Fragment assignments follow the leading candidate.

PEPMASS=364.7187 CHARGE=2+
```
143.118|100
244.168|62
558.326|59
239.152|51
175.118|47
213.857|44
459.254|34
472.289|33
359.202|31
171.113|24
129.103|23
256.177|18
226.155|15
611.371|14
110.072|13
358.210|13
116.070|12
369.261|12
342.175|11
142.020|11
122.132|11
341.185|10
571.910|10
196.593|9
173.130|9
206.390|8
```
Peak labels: {"244.17": "y2 +PK", "358.21": "y3 +N", "459.25": "y4 +T", "558.33": "y5 +V", "171.11": "b2 +GL", "129.10": "y1-18", "226.16": "y2-18", "341.19": "y3-17", "143.12": "a2"}
Peptide call: GLVTNPK (confidence 99%)
PTMs: none
Molecular formula: C32H57N9O10
Calculated mass: 727.4228 Da
Intensity explained: 50%

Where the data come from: The sample is from Mycobacterium tuberculosis. Recorded for this sample: material: cells; medium: Middlebrook 7H9 with OADC; extract: whole-cell lysate, in-gel trypsin digest. Cleaved with trypsin. Instrument used: Q Exactive.